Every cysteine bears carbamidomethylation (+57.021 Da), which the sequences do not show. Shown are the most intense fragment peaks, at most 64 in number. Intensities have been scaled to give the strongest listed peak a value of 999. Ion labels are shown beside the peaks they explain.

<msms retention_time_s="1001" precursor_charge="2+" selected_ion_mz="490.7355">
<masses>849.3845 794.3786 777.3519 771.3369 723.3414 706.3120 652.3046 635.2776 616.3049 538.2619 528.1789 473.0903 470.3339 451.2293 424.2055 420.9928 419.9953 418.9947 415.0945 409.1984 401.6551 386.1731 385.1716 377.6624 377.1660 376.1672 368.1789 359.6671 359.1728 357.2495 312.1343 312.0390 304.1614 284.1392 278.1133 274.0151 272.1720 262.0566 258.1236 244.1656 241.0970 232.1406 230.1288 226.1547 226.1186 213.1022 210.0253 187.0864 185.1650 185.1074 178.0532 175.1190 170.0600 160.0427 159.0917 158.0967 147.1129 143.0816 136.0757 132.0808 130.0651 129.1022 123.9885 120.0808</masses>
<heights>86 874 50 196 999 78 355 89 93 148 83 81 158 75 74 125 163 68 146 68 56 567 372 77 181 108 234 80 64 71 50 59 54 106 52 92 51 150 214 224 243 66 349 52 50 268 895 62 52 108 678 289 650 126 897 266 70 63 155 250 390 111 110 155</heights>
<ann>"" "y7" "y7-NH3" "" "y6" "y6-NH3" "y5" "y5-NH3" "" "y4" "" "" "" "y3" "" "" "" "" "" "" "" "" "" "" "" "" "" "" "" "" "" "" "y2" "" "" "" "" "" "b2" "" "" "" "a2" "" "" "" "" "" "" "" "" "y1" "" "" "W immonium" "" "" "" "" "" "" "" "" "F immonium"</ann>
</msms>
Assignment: WAANSFER - 0.99
Theoretical neutral mass: 979.4512 Da; Precursor neutral mass: 979.456 Da

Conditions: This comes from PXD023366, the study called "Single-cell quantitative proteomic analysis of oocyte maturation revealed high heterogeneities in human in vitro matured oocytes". The biological source of the sample is Homo sapiens. Single-cell label-free proteomics compared human oocytes at the germinal vesicle (immature) stage with metaphase II oocytes matured in vitro or in vivo, to describe protein changes during maturation and heterogeneity of in vitro matured oocytes. Several oocytes were often taken from the same donor. Sample conditions: material: oocyte (single cell); time: metaphase II; treatment: in vitro maturation. Protein cleavage by trypsin. The measurements used Q Exactive HF as the mass spectrometer and HCD for fragmentation.